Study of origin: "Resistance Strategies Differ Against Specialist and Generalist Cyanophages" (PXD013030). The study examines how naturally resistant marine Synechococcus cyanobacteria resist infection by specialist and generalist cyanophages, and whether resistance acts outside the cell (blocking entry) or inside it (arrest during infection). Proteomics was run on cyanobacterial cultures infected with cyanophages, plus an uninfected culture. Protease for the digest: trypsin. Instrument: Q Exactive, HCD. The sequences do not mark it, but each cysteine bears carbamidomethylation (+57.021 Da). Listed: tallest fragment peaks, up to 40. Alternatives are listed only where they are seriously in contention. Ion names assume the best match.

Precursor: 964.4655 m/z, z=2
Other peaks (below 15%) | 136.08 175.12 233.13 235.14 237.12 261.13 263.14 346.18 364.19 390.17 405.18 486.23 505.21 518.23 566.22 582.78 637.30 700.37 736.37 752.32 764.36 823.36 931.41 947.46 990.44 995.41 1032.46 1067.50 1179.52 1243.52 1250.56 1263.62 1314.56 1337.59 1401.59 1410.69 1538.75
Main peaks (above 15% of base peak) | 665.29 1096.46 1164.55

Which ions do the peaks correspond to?
175.12 y(1) +R; 1067.50 y(9); 1164.55 y(10) +P; 582.78 y(10)²⁺; 1263.62 y(11) +V; 1410.69 y(12) +F; 1538.75 y(13) +Q; 261.13 b(2) +M[+15.9949]L; 390.17 b(3) +E; 518.23 b(4) +Q; 665.29 b(5) +F; 764.36 b(6) +V; 1250.56 b(10); 1337.59 b(11) +S; 700.37 b(6)-CH4SO; 233.13 a(2); 637.30 a(5); 736.37 a(6); 405.18 int. EQF; 136.08 immonium Y

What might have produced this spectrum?
1. M[+15.9949]LEQFVPPYESTVTDR [highly likely, 90%]
Probably co-isolated: YVTYSAFTGDASVM[+15.9949]EDR (2+), giving 263.14 b(2); 364.19 b(3); 566.22 y(4); 752.32 y(6); 823.36 y(7); 995.41 y(9); 1096.46 y(10); 1243.52 y(11); 1314.56 y(12); 1401.59 y(13)